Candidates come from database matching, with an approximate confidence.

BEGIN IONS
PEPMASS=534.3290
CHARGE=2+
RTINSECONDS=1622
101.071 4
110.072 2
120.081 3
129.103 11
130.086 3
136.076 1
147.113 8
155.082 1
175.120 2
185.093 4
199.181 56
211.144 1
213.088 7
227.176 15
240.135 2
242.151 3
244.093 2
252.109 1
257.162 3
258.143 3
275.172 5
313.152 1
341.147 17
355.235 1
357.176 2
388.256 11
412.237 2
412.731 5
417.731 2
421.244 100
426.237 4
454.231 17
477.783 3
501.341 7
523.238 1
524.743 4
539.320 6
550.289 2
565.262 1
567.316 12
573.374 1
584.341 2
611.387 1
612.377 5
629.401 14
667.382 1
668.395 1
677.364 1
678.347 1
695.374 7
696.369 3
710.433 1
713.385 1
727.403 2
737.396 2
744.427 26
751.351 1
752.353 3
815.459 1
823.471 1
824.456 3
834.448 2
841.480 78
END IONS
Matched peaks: {"147.11": "y1 +K", "275.17": "y2 +Q", "388.26": "y3 +L", "501.34": "y4 +I", "629.40": "y5 +Q", "744.43": "y6 +D", "841.48": "y7 +P", "421.24": "y7++", "477.78": "y8++ +L", "227.18": "b2 +LL", "567.32": "b5 +PDQ", "129.10": "y1-H2O", "130.09": "y1-NH3", "257.16": "y2-H2O", "258.14": "y2-NH3", "612.38": "y5-NH3", "727.40": "y6-NH3", "823.47": "y7-H2O", "824.46": "y7-NH3", "412.24": "y7-H2O++", "412.73": "y7-NH3++", "550.29": "b5-NH3", "199.18": "a2", "539.32": "a5", "185.09": "internal PD-CO", "211.14": "internal LP", "213.09": "internal PD", "242.15": "internal QI", "244.09": "internal DQ", "341.15": "internal PDQ", "355.24": "internal QIL", "357.18": "internal DQI", "454.23": "internal LPDQ", "695.37": "internal PDQILQ", "101.07": "imm. Q"}
Matches: {"LLPDQILQK": "99%"}
PTMs: none
Molecular formula: C49H86N12O14
Theoretical neutral mass: 1066.6386 Da
Error: +4.5 ppm
Share of listed intensity explained: 90%
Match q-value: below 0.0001
Source protein: Uncharacterized protein (SAMN02745219_03494, A0A1M6MPL8)

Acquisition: Sample origin: Desulfofundulus sp. TPOSR. Conditions of this sample: strain: TPOSR (DSM 110707); genome: GCF_011393055.1; material: cells; treatment: lactate (20 mM) as electron donor; time: mid-exponential phase. Proteolysis was carried out with trypsin. Fragmentation by HCD; spectra measured on Orbitrap Exploris 480.